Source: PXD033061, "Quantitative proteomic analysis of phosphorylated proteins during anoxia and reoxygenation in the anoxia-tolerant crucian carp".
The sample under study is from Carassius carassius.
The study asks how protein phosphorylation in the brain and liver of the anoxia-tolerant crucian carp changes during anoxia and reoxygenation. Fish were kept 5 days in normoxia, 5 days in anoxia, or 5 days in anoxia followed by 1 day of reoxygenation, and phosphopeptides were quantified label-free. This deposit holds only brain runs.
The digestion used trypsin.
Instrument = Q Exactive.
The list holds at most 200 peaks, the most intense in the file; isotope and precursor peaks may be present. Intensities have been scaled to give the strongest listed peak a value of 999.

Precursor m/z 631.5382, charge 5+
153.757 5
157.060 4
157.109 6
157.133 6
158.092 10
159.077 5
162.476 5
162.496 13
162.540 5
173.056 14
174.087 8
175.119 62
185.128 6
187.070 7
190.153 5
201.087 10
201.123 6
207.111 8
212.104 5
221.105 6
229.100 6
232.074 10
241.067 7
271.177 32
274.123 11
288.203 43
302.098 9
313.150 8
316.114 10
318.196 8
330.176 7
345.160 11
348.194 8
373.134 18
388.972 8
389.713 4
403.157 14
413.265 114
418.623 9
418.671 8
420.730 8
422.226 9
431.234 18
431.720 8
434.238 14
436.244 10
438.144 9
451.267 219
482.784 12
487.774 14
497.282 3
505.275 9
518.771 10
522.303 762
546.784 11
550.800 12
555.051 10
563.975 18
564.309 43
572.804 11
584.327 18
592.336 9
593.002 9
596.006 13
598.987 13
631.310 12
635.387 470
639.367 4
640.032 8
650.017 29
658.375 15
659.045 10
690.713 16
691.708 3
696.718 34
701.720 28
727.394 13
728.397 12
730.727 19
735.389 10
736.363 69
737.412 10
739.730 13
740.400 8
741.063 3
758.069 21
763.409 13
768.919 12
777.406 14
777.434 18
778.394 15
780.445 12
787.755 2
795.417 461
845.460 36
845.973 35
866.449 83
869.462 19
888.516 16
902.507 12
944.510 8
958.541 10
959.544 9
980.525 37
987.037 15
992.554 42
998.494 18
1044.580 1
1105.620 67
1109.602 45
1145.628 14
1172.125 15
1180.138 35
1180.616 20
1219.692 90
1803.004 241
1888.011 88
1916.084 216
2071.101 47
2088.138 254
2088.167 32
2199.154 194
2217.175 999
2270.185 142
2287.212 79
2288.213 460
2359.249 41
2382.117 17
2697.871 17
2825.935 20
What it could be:
- NSKPIHTTILNPHVHLIGDEAAC[Carbamidomethyl]IAYIR	toss-up
- NSKPIHTTILNPHVHLIGEDAAC[Carbamidomethyl]IAYIR	toss-up
The evidence is split between these peptides.
Precursor neutral mass: 3152.655 Da
Fragment ions (first sequence): 175.119 -> y1, 288.203 -> y2, 451.267 -> y3, 522.303 -> y4, 635.387 -> y5, 318.196 -> y5²⁺, 795.417 -> y6, 866.449 -> y7, 330.176 -> b3, 389.713 -> b7²⁺, 992.554 -> b9, 1219.692 -> b11, 727.394 -> b13²⁺, 845.460 -> b15²⁺, 563.975 -> b15³⁺, 1803.004 -> b16, 1916.084 -> b17, 958.541 -> b17²⁺, 639.367 -> b17³⁺, 658.375 -> b18³⁺, 2088.138 -> b19, 1044.580 -> b19²⁺, 696.718 -> b19³⁺, 2217.175 -> b20, 739.730 -> b20³⁺, 2288.213 -> b21, 763.409 -> b21³⁺, 2359.249 -> b22, 1180.138 -> b22²⁺, 157.109 -> y1-H2O, 158.092 -> y1-NH3, 271.177 -> y2-NH3, 434.238 -> y3-NH3, 505.275 -> y4-NH3, 778.394 -> y6-NH3, 313.150 -> b3-NH3, 431.234 -> b8-H2O²⁺, 431.720 -> b8-NH3²⁺, 487.774 -> b9-H2O²⁺, 2071.101 -> b19-NH3, 2199.154 -> b20-H2O, 2270.185 -> b21-H2O, 174.087 -> a2, 157.133 -> int IA-CO, 173.056 -> int GD, 185.128 -> int IA, 201.087 -> int EA, 212.104 -> int NP, 232.074 -> int AC[Carbamidomethyl], 274.123 -> int C[Carbamidomethyl]I, 302.098 -> int GDE, 316.114 -> int DEA, 345.160 -> int AC[Carbamidomethyl]I, 348.194 -> int IAY, 373.134 -> int GDEA, 584.327 -> int PHVHL